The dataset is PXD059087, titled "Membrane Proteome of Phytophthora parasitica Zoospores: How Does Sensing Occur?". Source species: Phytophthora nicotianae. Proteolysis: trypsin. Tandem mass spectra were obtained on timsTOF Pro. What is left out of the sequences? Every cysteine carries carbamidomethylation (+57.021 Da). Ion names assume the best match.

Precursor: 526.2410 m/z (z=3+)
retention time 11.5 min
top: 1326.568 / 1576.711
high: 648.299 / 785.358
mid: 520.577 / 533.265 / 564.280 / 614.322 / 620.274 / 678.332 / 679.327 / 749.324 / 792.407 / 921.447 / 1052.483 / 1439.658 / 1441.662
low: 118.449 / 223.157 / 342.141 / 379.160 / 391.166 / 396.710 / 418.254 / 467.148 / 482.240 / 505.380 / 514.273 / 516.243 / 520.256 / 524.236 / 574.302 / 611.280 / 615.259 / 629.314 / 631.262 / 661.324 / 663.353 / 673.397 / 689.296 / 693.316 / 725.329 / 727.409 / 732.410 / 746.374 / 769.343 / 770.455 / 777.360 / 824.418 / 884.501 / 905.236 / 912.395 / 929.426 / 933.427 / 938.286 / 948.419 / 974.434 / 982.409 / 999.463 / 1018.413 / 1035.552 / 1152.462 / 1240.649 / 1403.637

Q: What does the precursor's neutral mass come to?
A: Result 1575.701 Da; calc: (m/z − 1.00728) × 3.

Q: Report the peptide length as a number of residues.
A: Residues: 14.

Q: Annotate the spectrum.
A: a2 (223.16), internal SGFS (379.16), y5-NH3 (516.24), prec-NH3+++ (520.58), y5 (533.27), y11++ (620.27), b6 (629.31), y6-NH3 (631.26), y6 (648.30), y7 (785.36), b8 (929.43), y8 (948.42), y9-NH3 (1018.41), y12 (1326.57), y13 (1439.66), prec (1576.71)

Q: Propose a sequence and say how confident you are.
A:
1) HLSGFSYHDGSVDR, confident, 99%

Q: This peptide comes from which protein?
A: ENTH domain-containing protein (L914_01280, W2P5J8), residues 113 to 126 (not unique: other genes encoding it, 1).

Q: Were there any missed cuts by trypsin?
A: There are none.

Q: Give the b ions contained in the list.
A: b6 and b8.